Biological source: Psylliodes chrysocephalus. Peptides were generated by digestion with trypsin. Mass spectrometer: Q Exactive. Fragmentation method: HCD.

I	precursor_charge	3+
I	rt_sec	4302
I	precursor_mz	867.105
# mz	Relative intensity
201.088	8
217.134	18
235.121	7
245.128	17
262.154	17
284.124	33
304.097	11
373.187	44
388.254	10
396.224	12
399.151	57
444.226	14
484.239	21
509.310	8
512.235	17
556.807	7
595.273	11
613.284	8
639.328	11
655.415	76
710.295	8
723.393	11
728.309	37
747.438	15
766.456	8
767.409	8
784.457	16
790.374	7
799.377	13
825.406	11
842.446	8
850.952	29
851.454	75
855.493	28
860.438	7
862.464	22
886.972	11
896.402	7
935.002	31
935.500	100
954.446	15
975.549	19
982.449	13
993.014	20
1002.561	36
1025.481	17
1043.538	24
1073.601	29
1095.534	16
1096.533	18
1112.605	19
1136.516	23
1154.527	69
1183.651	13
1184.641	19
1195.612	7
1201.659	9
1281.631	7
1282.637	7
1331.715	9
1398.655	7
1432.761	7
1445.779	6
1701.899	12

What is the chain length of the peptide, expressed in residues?
The peptide is 22 residues long.

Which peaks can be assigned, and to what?
mz,ion
235.121,b2
284.124,int. EPG
373.187,int. PFQ
388.254,y3
396.224,int. PGIQ
444.226,int. PFQA
509.310,int. PGIQI
639.328,b5
655.415,y6
723.393,y13(2+)
784.457,y7
790.374,b13-H2O(2+)
799.377,b13(2+)
825.406,b6
855.493,y8
954.446,b7
1002.561,y9
1025.481,b8
1073.601,y10
1136.516,b9-H2O
1154.527,b9
1183.651,y11-H2O
1184.641,y11-NH3
1201.659,y11
1398.655,b11
1445.779,y13

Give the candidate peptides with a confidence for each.
HPQLYWEAEPFQAFAEPGIQIK - 0.99

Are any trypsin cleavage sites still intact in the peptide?
None present.